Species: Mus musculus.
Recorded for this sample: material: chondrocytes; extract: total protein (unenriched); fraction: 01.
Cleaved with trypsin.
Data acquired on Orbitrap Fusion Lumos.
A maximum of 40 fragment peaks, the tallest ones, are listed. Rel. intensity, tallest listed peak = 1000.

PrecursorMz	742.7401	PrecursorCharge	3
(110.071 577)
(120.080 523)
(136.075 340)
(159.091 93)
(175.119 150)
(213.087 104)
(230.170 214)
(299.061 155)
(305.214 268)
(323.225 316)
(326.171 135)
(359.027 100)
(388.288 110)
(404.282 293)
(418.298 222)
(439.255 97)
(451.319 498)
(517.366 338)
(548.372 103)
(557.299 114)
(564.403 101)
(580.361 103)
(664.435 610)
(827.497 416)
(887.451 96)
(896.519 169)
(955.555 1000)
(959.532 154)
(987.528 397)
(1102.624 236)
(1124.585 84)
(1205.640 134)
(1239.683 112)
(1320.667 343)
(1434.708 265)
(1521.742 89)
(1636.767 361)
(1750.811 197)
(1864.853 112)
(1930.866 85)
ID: [+304.2071]-VLFYC[+57.0215]HFPDLLLTQR (confidence 99%)
Chemical formula: C99[13C]7H161N23[15N]2O25S
Precursor mass error: -0.3 ppm
Share of listed intensity explained: 59%
Bonds covered: 8 of 14
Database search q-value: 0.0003
Protein: Alpha-1,3/1,6-mannosyltransferase ALG2 (Alg2, Q9DBE8)
Residues: 133-147
Species: Mus musculus
Order not shown by the fragments: P8-Q14
Fragment assignments: {"imm H": 110.07, "imm F": 120.08, "imm Y": 136.08, "y(1)": 175.12, "internal-PD": 213.09, "whole tag": 305.21, "internal-PDL": 326.17, "b(1)": 404.28, "internal-PDLL": 439.26, "b(2)": 517.37, "b(3)": 664.44, "b(4)": 827.50, "y(8)": 955.56, "a(5)": 959.53, "b(5)": 987.53, "y(9)": 1102.62, "b(6)": 1124.59, "y(10)": 1239.68}